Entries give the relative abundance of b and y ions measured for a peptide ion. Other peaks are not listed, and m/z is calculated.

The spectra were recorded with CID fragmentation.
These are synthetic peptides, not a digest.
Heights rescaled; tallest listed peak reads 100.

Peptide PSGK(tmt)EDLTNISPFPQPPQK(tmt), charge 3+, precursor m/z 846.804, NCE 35
301.197;9 [y3^2]
349.724;46 [y4^2]
376.276;12 [y1]
422.224;4 [b6^2]
462.279;44 [y6^2]
504.334;9 [y2]
529.290;4 [b8^2]
535.813;5 [y7^2]
584.340;49 [y8^2]
586.311;11 [b9^2]
599.371;4 [b4]
601.387;18 [y3]
627.856;23 [y9^2]
642.854;18 [b10^2]
684.398;5 [y10^2]
686.370;37 [b11^2]
698.440;100 [y4]
728.414;9 [b5]
734.896;7 [b12^2]
741.419;2 [y11^2]
791.943;9 [y12^2]
808.430;35 [b13^2]
826.498;46 [y5]
856.956;2 [b14^2]
905.999;2 [y14^2]
920.986;30 [b15^2]
923.551;58 [y6]
956.525;4 [b7]
969.512;5 [b16^2]
970.520;4 [y15^2]
1018.039;2 [b17^2]
1057.573;4 [b8]
1070.620;11 [y7]
1082.068;7 [b18^2]
1149.149;2 [y16^2]
1167.672;47 [y8]
1171.616;4 [b9]
1254.704;23 [y9]
1284.700;18 [b10]
1371.732;35 [b11]
1615.853;19 [b13]
1840.964;4 [b15]

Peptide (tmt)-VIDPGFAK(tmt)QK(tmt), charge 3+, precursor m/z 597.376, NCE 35
329.239;3 [b1]
376.276;2 [y1]
431.300;1 [y3^2]
442.323;2 [b2]
466.818;2 [y4^2]
504.334;2 [y2]
540.352;2 [y5^2]
557.350;42 [b3]
617.390;100 [y7^2]
643.897;2 [b8^2]
674.903;2 [y8^2]
707.927;1 [b9^2]
731.445;5 [y9^2]
858.492;1 [b6]
1079.698;2 [y5]

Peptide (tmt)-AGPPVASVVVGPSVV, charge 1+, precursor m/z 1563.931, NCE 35
455.282;1 [b3]
651.403;15 [b5]
722.440;19 [b6]
809.472;25 [b7]
908.540;46 [b8]
1007.609;78 [b9]
1106.677;100 [b10]
1163.699;50 [b11]
1206.709;6 [y13]
1260.751;2 [b12]
1263.731;3 [y14]
1347.783;10 [b13]
1446.852;21 [b14]

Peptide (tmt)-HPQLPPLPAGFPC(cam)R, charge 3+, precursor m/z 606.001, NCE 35
296.674;9 [b3^2]
353.216;12 [b4^2]
354.168;7 [y6^2]
367.229;9 [b1]
401.742;11 [b5^2]
402.695;18 [y7^2]
432.202;5 [y3]
450.269;5 [b6^2]
506.811;37 [b7^2]
507.763;8 [y9^2]
555.337;2 [b8^2]
556.289;100 [y10^2]
579.271;3 [y4]
590.856;8 [b9^2]
592.340;9 [b3]
612.832;1 [y11^2]
619.366;2 [b10^2]
636.292;6 [y5]
692.901;4 [b11^2]
705.424;50 [b4]
707.329;10 [y6]
725.387;8 [y13^2]
804.382;30 [y7]
821.442;1 [b13^2]
917.466;1 [y8]
1012.614;10 [b7]
1014.519;8 [y9]
1111.572;5 [y10]

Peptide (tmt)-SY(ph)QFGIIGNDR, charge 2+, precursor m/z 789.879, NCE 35
290.146;4 [y2]
317.202;8 [b1]
372.704;1 [y7^2]
404.189;10 [y3]
446.238;2 [y8^2]
461.210;60 [y4]
560.232;7 [b2]
574.294;68 [y5]
631.782;2 [y10^2]
687.378;20 [y6]
688.290;26 [b3]
744.400;52 [y7]
835.359;37 [b4]
891.468;34 [y8]
892.380;44 [b5]
1005.464;100 [b6]
1019.527;12 [y9]
1118.548;90 [b7]
1175.570;14 [b8]
1262.557;8 [y10]
1289.613;13 [b9]
1404.640;79 [b10]

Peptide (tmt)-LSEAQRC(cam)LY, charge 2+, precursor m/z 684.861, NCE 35
295.165;3 [y2]
343.254;30 [b1]
430.286;15 [b2]
455.196;6 [y3]
457.766;60 [b6^2]
513.737;2 [y8^2]
537.782;80 [b7^2]
559.329;83 [b3]
594.324;100 [b8^2]
611.297;11 [y4]
630.366;41 [b4]
739.356;11 [y5]
758.425;37 [b5]
810.393;71 [y6]
914.526;5 [b6]
939.435;15 [y7]
1026.467;90 [y8]
1187.640;1 [b8]

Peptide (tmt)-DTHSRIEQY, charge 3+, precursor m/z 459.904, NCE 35
182.081;16 [y1]
292.156;15 [b3^2]
310.140;3 [y2]
335.672;2 [b4^2]
345.197;61 [b1]
413.722;9 [b5^2]
439.182;7 [y3]
446.245;3 [b2]
466.733;1 [y7^2]
470.264;3 [b6^2]
517.257;38 [y8^2]
534.785;30 [b7^2]
598.815;100 [b8^2]
708.367;1 [y5]
795.400;9 [y6]